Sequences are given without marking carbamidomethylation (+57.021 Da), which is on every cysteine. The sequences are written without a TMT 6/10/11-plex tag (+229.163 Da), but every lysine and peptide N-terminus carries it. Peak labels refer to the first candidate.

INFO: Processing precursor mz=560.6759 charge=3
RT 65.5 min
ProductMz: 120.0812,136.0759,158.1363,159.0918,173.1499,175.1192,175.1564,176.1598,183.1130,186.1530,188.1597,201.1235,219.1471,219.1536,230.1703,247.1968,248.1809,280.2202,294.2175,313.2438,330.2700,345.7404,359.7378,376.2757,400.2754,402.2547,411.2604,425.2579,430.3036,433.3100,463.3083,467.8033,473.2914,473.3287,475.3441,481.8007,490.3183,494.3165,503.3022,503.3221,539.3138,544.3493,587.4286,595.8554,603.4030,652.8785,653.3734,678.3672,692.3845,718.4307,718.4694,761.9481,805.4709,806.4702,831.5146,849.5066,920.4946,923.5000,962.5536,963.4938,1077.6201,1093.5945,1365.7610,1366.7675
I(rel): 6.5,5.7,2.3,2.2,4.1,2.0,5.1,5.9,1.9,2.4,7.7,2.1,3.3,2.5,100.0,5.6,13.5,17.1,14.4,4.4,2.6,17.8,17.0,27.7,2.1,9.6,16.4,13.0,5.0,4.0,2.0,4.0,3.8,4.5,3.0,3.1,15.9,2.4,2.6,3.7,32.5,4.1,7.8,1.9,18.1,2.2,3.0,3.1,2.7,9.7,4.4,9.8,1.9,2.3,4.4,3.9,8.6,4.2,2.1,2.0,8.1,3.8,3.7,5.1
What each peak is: 230.1703 intact tag | 294.2175 b1++ | 359.7378 b2++ | 376.2757 y1 | 425.2579 b3++ | 473.2914 y2-NH3 | 481.8007 b4++ | 490.3183 y2 | 539.3138 b5++ | 587.4286 b1 | 595.8554 b6++ | 603.4030 y3 | 652.8785 b7++ | 718.4307 y4 | 718.4694 b2 | 831.5146 y5 | 849.5066 b3 | 962.5536 y6 | 1077.6201 b5 | 1093.5945 y7
Shortlist:
1. KMMLDLNK (prob. 99%)
Chemical formula: C66[13C]12H137N14[15N]3O18S2; Explained intensity: 57%; Bond coverage: 7 of 7; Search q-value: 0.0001; Source protein: Trifunctional enzyme subunit beta, mitochondrial (Hadhb, Q99JY0); Location: 182-189; Organism: Mus musculus; Order taken from the database: none

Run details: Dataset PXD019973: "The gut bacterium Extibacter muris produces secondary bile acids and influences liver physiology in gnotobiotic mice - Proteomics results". Species: Mus musculus. Mice were colonized from birth with the minimal microbiota Oligo-MM with or without Extibacter muris and fed a low-fat or high-fat diet for eight weeks. Liver proteomes were measured by TMT-labelled untargeted proteomics to assess the effect of E. muris colonization. Sample conditions: material: liver. The peptides result from digestion with trypsin. Which instrument? Q Exactive HF.